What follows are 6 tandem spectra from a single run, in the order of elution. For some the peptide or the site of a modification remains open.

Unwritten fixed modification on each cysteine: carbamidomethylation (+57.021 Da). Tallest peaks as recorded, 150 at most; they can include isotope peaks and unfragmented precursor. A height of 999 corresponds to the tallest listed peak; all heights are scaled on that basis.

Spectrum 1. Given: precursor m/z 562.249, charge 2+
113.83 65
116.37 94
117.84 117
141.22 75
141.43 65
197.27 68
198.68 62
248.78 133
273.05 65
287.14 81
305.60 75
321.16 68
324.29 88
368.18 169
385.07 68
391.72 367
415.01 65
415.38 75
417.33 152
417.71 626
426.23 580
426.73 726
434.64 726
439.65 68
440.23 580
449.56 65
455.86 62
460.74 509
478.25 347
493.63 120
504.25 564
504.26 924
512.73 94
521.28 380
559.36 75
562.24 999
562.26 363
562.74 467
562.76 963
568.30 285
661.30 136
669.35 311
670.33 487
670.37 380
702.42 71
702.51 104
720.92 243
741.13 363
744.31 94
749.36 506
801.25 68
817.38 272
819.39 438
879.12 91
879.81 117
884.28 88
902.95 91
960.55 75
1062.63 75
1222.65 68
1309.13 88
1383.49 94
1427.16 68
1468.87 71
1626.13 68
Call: SSS[+79.9663]LTQHQR
Posterior probability: 45%
Other contenders: S[+79.9663]SSLTQHQR (35%); SS[+79.9663]SLTQHQR (15%)
The site of the modification is ambiguous.
Matched peaks for the first candidate:
ion	m/z
y3 +HQR	440.23
y4 +Q	568.30
y5 +T	669.35
y6++ +L	391.72
y7-H3PO4++	426.23

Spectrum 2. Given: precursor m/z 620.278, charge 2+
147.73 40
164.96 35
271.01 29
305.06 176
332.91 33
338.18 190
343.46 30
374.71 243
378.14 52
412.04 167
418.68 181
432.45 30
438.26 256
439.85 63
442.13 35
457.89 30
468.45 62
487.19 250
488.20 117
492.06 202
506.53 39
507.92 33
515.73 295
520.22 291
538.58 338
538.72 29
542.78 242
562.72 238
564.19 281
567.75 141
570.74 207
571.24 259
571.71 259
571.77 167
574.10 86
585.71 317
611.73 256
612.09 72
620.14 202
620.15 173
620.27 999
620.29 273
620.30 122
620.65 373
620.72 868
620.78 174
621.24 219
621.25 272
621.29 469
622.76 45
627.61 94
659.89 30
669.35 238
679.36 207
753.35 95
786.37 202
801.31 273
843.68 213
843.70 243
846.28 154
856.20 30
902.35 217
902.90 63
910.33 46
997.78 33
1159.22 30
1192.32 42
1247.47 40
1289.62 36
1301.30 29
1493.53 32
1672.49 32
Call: SIHTGEQPY[+79.9663]K
Posterior probability: 90%
Other contenders: -
Elemental formula: C51H79N14O20P
Explained intensity: 19%
Matched peaks:
ion	m/z
y3 +PY[+79.9663]K	487.19
y6 +GEQ	801.31
y7 +T	902.35
b3 +SIH	338.18
b7	753.35
y9-H2O++	567.75
prec++	620.27
y3 isotope	488.20

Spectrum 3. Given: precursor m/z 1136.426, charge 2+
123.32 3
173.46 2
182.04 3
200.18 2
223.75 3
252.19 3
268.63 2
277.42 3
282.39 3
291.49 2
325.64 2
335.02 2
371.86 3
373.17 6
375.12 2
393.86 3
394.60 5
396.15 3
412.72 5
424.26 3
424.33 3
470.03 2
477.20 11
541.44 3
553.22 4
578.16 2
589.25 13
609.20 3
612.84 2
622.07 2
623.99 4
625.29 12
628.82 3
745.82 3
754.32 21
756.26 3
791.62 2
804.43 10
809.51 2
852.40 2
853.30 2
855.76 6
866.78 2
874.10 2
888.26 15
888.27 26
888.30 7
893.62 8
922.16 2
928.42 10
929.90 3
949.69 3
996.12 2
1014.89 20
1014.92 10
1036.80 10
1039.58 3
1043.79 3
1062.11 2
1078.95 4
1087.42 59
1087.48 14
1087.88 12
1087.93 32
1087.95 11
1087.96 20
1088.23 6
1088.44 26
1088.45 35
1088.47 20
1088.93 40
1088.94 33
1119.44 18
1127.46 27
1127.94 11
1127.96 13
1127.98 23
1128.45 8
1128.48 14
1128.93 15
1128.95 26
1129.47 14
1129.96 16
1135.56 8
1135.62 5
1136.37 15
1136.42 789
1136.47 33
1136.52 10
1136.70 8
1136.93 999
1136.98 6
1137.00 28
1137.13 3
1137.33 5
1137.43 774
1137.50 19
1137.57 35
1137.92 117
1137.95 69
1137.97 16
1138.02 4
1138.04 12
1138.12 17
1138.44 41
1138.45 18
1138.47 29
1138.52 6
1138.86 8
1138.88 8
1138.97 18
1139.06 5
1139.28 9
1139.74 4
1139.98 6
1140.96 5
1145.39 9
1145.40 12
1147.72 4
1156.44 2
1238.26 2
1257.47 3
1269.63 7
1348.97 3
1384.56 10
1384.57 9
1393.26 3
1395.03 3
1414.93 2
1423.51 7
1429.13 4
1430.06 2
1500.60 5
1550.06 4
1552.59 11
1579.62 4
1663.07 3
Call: VFDDES[+79.9663]DEKEDEEYADEK
Posterior probability: 90%
Other contenders: -
Elemental formula: C91H131N20O46P
Explained intensity: 24%
Species: Homo sapiens
Matched peaks:
ion	m/z
y5	625.29
y6 +E	754.32
y11	1384.57
b4	477.20
b7 +ES[+79.9663]D	888.27
b9 +EK	1145.40
y3-H2O	373.17
prec-H3PO4++	1087.42
prec++	1136.42
prec-H3PO4++ isotope	1087.93

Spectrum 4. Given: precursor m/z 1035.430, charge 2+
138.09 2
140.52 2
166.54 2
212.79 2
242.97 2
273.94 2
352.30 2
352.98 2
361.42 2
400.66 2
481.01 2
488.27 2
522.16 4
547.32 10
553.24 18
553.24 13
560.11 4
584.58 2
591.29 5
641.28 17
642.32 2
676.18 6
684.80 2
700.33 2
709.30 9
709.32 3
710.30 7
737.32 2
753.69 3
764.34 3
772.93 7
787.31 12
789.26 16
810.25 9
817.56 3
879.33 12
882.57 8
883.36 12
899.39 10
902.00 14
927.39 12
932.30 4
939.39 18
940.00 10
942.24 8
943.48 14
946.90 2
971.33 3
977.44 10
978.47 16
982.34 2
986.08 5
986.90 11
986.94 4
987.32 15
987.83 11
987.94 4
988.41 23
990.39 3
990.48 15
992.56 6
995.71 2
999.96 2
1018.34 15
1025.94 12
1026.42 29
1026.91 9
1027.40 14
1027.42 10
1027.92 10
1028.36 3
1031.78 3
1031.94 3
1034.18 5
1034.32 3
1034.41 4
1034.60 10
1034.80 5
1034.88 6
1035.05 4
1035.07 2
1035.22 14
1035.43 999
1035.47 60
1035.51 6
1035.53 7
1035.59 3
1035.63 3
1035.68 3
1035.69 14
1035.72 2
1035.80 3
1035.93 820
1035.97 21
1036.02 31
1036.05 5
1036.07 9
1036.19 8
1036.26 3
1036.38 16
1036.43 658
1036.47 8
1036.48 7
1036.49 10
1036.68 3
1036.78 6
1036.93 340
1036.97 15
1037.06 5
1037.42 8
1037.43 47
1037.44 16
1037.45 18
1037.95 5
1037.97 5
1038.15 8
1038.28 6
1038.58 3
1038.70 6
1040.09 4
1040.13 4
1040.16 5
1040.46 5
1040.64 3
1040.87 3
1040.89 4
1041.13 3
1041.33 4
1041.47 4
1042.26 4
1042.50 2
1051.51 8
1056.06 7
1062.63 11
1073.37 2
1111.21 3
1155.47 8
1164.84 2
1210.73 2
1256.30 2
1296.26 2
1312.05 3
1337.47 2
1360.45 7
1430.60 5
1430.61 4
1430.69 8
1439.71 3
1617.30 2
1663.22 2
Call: SEAGHASSPDSEVTS[+79.9663]LCQK
Posterior probability: 50%
Other contenders: SEAGHASSPDSEVT[+79.9663]SLCQK (25%); SEAGHASS[+79.9663]PDSEVTSLCQK (5%); none of these (20%)
The site of the modification is ambiguous.
Matched peaks for the first candidate:
ion	m/z
y12	1430.60
y17++	927.39
b6	553.24
b10	939.39
b11 +S	1026.42
b12 +E	1155.47
y8-NH3	1027.40
y16-NH3++	883.36
b8-H2O	709.30
prec++	1035.43
b8-H2O isotope	710.30
b11 isotope	1027.42

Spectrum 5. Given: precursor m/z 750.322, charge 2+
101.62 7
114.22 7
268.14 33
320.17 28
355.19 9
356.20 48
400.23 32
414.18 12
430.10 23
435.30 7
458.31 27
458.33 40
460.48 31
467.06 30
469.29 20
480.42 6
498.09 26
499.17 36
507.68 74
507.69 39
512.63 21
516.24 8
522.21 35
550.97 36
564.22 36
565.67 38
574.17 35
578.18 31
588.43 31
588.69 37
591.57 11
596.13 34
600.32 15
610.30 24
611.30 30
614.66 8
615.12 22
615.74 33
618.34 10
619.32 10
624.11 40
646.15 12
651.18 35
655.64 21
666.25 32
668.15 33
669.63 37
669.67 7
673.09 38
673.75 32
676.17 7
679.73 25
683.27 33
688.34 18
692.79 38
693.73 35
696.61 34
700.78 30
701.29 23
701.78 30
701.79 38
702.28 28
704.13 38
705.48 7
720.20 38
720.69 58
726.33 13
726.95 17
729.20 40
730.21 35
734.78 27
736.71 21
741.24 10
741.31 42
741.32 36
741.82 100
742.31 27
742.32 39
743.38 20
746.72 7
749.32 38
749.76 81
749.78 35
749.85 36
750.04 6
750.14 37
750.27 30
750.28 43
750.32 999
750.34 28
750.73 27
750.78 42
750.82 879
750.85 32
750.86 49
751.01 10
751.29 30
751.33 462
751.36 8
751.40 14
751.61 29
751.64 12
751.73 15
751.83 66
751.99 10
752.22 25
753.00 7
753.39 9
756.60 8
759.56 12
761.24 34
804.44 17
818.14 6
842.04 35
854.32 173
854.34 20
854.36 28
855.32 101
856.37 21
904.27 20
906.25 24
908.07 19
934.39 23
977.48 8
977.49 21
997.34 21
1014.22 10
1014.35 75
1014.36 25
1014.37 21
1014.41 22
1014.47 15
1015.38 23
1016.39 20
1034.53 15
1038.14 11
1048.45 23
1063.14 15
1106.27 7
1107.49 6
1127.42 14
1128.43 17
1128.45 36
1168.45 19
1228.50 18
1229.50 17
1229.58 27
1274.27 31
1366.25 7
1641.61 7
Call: GTLTLCPY[+79.9663]HSDR
Posterior probability: 90%
Other contenders: -
Elemental formula: C60H95N18O23PS
Explained intensity: 28%
Species: Homo sapiens
Matched peaks:
ion	m/z
y6	854.32
y7 +C	1014.35
y7++	507.68
y8 +L	1127.42
y8++	564.22
y9 +T	1228.50
b7	743.38
y7-NH3	997.34
y7-NH3++	499.17
b4-H2O	355.19
prec-H2O++	741.31
prec-NH3++	741.82
prec++	750.32
prec-NH3++ isotope	742.32
y6 isotope	855.32
y8 isotope	1128.43
y9 isotope	1229.50

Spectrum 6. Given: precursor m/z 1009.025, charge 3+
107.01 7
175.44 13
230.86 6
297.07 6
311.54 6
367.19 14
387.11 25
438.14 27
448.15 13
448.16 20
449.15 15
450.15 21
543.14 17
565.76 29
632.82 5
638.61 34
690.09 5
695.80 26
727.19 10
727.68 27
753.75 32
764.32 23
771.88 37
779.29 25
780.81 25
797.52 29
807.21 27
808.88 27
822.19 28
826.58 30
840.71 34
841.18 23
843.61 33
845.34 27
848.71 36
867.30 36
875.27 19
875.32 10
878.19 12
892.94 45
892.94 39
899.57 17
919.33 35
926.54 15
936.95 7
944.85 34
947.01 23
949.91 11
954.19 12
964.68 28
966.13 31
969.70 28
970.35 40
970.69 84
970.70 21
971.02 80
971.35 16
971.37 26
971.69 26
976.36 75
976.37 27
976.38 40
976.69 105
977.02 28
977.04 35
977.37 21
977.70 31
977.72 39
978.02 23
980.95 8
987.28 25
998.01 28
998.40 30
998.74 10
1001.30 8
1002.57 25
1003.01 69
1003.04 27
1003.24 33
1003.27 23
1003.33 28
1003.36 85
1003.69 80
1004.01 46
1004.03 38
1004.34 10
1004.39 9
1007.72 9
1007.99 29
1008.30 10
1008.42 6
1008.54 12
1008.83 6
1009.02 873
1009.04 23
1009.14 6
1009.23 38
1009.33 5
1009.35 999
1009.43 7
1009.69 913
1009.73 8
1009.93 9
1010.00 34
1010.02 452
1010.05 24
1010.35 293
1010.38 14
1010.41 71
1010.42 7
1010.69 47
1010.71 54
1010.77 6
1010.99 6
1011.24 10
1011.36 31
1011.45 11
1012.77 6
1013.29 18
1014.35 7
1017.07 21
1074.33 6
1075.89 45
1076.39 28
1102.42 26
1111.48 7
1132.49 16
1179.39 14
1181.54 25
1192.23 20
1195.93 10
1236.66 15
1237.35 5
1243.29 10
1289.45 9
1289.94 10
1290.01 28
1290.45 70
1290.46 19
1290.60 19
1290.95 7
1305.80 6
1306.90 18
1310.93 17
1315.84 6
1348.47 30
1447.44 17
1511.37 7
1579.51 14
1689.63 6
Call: EGM[+15.9949]NPSY[+79.9663]DEYADSDEDQHDAY[+79.9663]LER
Posterior probability: 45%
Other contenders: EGM[+15.9949]NPSY[+79.9663]DEY[+79.9663]ADSDEDQHDAYLER (5%); none of these (50%)
The site of the modification is ambiguous.
Matched peaks for the first candidate:
ion	m/z
y12++	779.29
y17++	1075.89
y20++ +PSY[+79.9663]	1289.45
b4	448.15
b7 +PSY[+79.9663]	875.27
y15-H2O++	944.85
prec-H3PO4+++	976.36
prec-H2O+++	1003.01
prec-NH3+++	1003.33
prec+++	1009.02
prec-H3PO4+++ isotope	976.69
prec-H3PO4+++ 2nd isotope	977.02
y17++ isotope	1076.39

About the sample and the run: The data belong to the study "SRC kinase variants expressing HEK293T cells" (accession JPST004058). Species of origin: Homo sapiens. Experimental condition: strain: HEK293T; material: cell lysate; extract: TiO2 phosphopeptide enrichment. Protease: trypsin.